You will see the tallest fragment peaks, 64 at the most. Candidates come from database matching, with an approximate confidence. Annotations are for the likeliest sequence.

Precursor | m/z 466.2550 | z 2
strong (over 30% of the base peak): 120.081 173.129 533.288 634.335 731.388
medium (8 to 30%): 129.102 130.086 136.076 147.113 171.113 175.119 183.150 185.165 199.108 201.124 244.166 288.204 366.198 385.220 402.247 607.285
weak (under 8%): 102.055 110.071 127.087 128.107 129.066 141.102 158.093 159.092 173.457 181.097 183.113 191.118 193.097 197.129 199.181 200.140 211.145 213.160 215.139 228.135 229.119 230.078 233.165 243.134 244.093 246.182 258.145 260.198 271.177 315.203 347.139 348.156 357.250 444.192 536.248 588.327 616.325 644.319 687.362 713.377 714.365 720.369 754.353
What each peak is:
158.093,y1-NH3
171.113,int PT-CO
173.129,a2
175.119,y1
181.097,int PT-H2O
183.113,b2-H2O
183.150,int IP-CO
199.108,int PT
200.140,int NL-CO
201.124,b2
211.145,int IP
228.135,int NL
271.177,y2-NH3
288.204,y2
347.139,int TMN
366.198,y6 2+
385.220,y3-NH3
402.247,y3
444.192,int PTMN
533.288,y4
616.325,y5-H2O
634.335,y5
713.377,y6-H2O
714.365,y6-NH3
731.388,y6
Hits:
- SIPTMNLR | confident
Modifications: none | Molecular formula: C39H70N12O12S | Monoisotopic mass: 930.4957 Da | Precursor error: -0.3 ppm | Explained intensity: 61% | Bonds covered: 6 of 7 | Measured neutral mass: 930.495 Da

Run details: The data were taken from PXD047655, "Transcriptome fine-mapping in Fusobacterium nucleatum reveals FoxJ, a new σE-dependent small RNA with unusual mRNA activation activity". Organism(s): Fusobacterium nucleatum subsp. nucleatum ATCC 23726. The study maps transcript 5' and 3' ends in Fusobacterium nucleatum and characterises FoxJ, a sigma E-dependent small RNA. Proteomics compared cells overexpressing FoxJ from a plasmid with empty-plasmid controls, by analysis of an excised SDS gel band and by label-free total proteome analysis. Proteins were digested with trypsin. Instrument used: Orbitrap Fusion. Fragmentation used: HCD.